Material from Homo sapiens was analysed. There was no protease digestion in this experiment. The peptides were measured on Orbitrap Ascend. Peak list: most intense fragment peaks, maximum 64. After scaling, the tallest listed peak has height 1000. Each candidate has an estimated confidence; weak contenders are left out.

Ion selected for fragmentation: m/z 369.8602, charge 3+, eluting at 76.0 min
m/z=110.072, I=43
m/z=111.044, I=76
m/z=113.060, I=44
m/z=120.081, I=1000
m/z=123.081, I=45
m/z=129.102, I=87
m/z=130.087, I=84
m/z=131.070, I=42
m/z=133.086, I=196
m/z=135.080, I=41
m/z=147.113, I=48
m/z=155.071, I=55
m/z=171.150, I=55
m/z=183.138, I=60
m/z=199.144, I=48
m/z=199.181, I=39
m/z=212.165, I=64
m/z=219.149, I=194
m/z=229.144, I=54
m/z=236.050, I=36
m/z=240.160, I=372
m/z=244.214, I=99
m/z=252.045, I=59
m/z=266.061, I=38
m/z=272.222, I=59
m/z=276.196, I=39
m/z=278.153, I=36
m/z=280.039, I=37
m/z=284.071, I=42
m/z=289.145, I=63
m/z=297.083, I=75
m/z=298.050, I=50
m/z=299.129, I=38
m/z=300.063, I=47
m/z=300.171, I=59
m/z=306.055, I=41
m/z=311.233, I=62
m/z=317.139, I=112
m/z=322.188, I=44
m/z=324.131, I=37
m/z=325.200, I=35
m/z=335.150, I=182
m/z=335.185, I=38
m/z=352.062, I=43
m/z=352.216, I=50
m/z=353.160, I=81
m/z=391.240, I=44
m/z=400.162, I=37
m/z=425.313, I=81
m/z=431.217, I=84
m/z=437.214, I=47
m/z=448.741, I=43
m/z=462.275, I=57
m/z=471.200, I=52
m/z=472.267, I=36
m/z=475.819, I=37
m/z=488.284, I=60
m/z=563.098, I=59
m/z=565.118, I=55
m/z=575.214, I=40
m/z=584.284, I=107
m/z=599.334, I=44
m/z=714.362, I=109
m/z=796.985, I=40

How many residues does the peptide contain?
The peptide is 9 residues long.

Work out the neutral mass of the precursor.
Take the m/z, subtract 1.00728, multiply what remains by 3, and you get 1106.559 Da.

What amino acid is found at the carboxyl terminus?
K = lysine.

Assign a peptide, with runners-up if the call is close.
FVFDHALMK, almost certain, 99%

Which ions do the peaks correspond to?
110.07	imm(H)
120.08	imm(F)
129.10	y1-H2O
130.09	y1-NH3
147.11	y1
219.15	a2
278.15	y2
300.17	y5^2
322.19	internal-HAL
324.13	internal-DHA
391.24	y3
400.16	internal-FDH
431.22	y7^2
437.21	internal-DHAL
462.28	y4
471.20	internal-FDHA
599.33	y5
714.36	y6

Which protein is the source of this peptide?
Lathosterol oxidase (SC5D, O75845), residues 56 to 64.